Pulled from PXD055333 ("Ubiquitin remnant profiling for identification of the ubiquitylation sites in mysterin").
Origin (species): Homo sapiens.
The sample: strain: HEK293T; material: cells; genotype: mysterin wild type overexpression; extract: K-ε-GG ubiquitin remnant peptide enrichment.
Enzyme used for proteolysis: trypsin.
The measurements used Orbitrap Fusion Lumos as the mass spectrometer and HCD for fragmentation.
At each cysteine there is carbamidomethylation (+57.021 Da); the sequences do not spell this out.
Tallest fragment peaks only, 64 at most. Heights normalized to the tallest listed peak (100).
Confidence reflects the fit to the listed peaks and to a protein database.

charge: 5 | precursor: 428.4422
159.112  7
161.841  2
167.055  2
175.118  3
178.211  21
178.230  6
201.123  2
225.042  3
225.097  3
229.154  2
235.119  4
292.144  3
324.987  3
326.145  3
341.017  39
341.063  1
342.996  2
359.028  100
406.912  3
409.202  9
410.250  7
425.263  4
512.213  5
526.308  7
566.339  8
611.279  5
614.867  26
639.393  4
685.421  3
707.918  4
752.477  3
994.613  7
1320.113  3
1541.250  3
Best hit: TSHGEVISVPHK[GG]IITHLR, confident
Formula: C94H156N30O27; Monoisotopic mass: 2137.1756 Da; Precursor mass error: -0.5 ppm; Share of listed intensity explained: 28%; Cleavages seen: 12 of 17; Protein: Metaxin-1 (MTX1, Q13505); Protein's organism: Homo sapiens; Neutral mass: 2137.175 Da; Order taken from the database: T1-H3, G4-E5, S8-V9, H16-L17
Marked peaks:
175.118	y1
326.145	b3
410.250	y9^3
425.263	y3
512.213	b5
526.308	y4
566.339	y8^2
611.279	b6
614.867	y9^2
639.393	y5
707.918	y11^2
752.477	y6
994.613	y7